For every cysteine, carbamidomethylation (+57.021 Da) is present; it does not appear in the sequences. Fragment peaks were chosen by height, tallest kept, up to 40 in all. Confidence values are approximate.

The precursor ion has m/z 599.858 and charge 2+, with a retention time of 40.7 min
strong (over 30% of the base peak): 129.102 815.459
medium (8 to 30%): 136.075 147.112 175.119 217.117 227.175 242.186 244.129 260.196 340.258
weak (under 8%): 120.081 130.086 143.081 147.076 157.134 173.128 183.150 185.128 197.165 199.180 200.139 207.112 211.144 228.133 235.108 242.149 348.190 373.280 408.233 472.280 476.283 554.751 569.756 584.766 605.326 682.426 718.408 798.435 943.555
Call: AALKPLETLSR
Assignment confidence: 99%
Modifications: none; Elemental formula: C53H95N15O16; Explained intensity: 34%; Bonds covered: 7 of 10; Protein: E3 ubiquitin-protein ligase HUWE1 (Huwe1, Q7TMY8); Protein's organism: Mus musculus; Neutral mass: 1197.701 Da; Peptide ends: one end was not made by the enzyme
Assigned peaks: 815.459 -> y7, 175.119 -> y1, 943.555 -> y8, 143.081 -> b2, 476.283 -> y4, 472.280 -> y8 2+, 718.408 -> y6, 408.233 -> y7 2+, 605.326 -> y5, 798.435 -> y7-NH3

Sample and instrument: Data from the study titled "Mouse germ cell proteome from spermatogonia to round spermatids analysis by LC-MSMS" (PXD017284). Source species: Mus musculus. Recorded for this sample: material: male germ cells; fraction: fraction 5. The proteins were cleaved with trypsin. Acquisition details: instrument Q Exactive HF, fragmentation HCD.